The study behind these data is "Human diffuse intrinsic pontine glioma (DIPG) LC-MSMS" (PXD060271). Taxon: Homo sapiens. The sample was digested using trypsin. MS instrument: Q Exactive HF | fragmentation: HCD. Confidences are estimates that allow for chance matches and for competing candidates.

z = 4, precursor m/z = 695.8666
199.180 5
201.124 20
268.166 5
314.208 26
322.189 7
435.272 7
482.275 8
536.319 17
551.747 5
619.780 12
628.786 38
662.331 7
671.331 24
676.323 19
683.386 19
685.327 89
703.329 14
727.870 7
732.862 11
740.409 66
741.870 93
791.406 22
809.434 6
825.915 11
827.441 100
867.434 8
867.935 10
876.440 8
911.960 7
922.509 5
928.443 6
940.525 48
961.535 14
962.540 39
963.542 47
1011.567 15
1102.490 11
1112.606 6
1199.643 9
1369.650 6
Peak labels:
y2	322.189
y3	435.272
y4	536.319
y5	683.386
y6	740.409
y7	827.441
y8	940.525
y9	1011.567
y10	1112.606
y11	1199.643
b5	703.329
b7	928.443
b8	1102.490
b8^2	551.747
b10^2	628.786
b11	1369.650
b11^2	685.327
b12^2	741.870
b13^2	791.406
y7-H2O	809.434
y8-H2O	922.509
b10-H2O^2	619.780
b11-H2O^2	676.323
b12-H2O^2	732.862
b14-H2O^2	825.915
b15-H2O^2	876.440
b16-H2O^2	911.960
internal-LS	201.124
internal-PGL	268.166
Proposed sequence: ELHWHPQC[Propionamide]PGLLVSTALSGFTIFR
Conf.: 90%
Other candidates: none close
Modifications: propionamide on C8
Precursor mass error: +3.8 ppm
Cleavages seen: 16 of 23
Protein: Glutamate-rich WD repeat-containing protein 1 (GRWD1, Q9BQ67)
Protein positions: 419-442
Organism: Homo sapiens